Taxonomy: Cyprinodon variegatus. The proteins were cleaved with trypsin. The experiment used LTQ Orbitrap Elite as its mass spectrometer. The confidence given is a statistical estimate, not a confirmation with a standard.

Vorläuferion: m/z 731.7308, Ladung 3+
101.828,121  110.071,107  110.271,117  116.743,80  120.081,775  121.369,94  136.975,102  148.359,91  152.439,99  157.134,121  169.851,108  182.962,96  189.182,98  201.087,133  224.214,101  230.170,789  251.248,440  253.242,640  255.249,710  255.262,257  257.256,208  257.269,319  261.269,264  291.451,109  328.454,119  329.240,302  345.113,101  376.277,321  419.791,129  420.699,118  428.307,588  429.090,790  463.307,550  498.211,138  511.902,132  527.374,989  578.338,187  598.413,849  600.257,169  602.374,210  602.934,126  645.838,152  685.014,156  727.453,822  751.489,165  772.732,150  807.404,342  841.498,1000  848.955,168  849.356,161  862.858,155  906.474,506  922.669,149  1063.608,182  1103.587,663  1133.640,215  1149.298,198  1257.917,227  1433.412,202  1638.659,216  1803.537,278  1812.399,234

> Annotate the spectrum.
y1 376.28, y2 463.31, y3 578.34, y5 807.40, y6 906.47, b1 329.24, b2 428.31, b3 527.37, b4 598.41, b5 727.45, b6 841.50, b8 1103.59, int(AE) 201.09, imm F 120.08, whole tag 230.17

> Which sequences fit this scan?
[+229.1629]-VVVAENFDAIVNDDSK[+229.1629] - 0.99